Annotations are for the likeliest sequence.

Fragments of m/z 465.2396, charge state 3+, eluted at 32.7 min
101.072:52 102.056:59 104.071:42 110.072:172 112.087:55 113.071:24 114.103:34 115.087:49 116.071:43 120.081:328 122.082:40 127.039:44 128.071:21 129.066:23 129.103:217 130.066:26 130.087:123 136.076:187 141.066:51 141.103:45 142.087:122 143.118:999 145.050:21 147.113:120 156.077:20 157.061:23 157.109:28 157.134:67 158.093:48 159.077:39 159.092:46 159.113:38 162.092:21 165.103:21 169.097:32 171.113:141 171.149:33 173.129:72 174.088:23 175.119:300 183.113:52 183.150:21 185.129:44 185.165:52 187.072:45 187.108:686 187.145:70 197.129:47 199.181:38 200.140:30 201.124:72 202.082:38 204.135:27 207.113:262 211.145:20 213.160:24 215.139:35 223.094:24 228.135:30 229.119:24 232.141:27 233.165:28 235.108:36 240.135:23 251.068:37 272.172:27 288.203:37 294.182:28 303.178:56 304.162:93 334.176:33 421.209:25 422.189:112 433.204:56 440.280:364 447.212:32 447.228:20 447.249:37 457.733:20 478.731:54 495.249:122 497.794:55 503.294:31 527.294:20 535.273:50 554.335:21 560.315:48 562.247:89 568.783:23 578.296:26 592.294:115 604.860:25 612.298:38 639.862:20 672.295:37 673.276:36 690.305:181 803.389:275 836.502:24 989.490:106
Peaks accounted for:
175.12  y1 +R
304.16  y2 +E
433.20  y3 +E
562.25  y4 +E
690.31  y5 +Q
803.39  y6 +L
989.49  y7 +K(+58.01)
495.25  y7^2
568.78  y8^2 +F
612.30  y9^2 +S
171.11  b2 +GI
157.11  y1-18
158.09  y1-17
672.30  y5-18
673.28  y5-17
240.14  b3-18
143.12  a2
421.21  internal SFK(+58.01)
101.07  imm. Q
102.06  imm. E
112.09  imm. R-17
120.08  imm. F
Proposed peptide: GISFK(+58.01)LQEEER, 0.75
Observed mass: 1392.697 Da

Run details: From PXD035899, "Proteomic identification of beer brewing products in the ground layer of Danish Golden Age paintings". Recorded for this sample: material: painting ground layer (canvas). Enzyme: trypsin. Instrument and fragmentation method: Q Exactive HF, HCD.